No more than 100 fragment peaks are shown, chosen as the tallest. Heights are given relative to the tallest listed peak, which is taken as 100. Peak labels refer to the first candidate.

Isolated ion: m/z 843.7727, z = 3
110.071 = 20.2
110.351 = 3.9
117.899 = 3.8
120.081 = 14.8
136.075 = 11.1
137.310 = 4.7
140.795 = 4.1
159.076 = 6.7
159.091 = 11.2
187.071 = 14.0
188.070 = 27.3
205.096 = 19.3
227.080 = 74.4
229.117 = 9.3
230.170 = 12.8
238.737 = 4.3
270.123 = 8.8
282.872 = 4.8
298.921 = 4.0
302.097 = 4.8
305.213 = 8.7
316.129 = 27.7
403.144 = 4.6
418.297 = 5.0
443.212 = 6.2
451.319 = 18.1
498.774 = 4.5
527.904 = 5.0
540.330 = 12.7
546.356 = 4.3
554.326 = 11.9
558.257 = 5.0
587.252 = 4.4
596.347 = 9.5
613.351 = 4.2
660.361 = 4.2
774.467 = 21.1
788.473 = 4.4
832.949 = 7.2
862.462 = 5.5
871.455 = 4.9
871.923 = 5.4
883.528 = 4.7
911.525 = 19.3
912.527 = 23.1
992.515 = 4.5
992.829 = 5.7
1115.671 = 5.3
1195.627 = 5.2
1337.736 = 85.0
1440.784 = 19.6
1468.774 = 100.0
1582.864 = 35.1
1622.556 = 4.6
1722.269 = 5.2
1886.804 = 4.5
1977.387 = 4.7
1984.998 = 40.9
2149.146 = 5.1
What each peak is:
110.07,Imm-H
159.08,int TG
159.09,Imm-W
187.07,int GE
205.10,y1
229.12,int VE
302.10,int GED
305.21,cleaved tag
316.13,y2-H2O
403.14,int TGED
418.30,b1
546.36,b2
554.33,b7++
558.26,int PVTEM
660.36,b9-H2O++
774.47,b4
832.95,b12-H2O++
883.53,a5
911.53,b5
1337.74,b9
1440.78,a10
1468.77,b10
Leading candidate: [TMTpro]-LQVEHPVTEMITGEDLVEW, probability 0.90
Molecular formula: C107[13C]7H178N24[15N]2O36S
Theoretical neutral mass: 2528.2793 Da
Mass error: +6.7 ppm
Matched intensity: 50%
Backbone bonds with an ion: 8 of 18
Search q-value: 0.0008
Peptide ends: one end was not made by the enzyme
Residues whose order the peaks leave open: V3-E4, P6-V7, T8-E9, I11-E18

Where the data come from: Proteins were subjected to digestion with trypsin. Measurements were performed with Orbitrap Exploris 480 as the instrument. Fragments with a clear isotope pattern were recalculated as singly charged ions.